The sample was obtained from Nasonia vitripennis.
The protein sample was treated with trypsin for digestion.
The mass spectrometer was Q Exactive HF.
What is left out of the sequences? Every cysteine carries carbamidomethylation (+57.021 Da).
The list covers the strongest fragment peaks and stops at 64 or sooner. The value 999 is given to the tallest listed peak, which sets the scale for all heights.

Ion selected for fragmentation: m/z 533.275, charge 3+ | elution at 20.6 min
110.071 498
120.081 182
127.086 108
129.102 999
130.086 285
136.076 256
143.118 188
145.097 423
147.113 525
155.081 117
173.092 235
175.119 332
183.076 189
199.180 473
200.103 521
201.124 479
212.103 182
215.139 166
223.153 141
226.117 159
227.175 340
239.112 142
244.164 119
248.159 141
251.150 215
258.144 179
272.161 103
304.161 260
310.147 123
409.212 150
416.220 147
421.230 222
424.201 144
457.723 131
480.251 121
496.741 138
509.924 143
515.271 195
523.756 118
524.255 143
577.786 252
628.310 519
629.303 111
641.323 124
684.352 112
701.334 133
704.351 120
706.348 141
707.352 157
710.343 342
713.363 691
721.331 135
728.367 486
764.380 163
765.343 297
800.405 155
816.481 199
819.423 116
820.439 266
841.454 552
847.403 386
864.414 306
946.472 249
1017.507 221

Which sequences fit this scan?
ATGITHAVHGNFSGTK, 99%

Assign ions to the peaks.
110.07 -> imm. H | 120.08 -> imm. F | 129.10 -> y1-H2O | 130.09 -> y1-NH3 | 145.10 -> a2 | 147.11 -> y1 | 155.08 -> b2-H2O | 173.09 -> b2 | 212.10 -> b3-H2O | 248.16 -> y2 | 272.16 -> internal TGI | 310.15 -> internal THA | 424.20 -> y8++ | 577.79 -> y11++ | 628.31 -> y12++ | 704.35 -> y14-H2O++ | 710.34 -> y7 | 713.36 -> y14++ | 847.40 -> y8 | 946.47 -> y9 | 1017.51 -> y10

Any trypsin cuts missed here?
Missed sites: 0.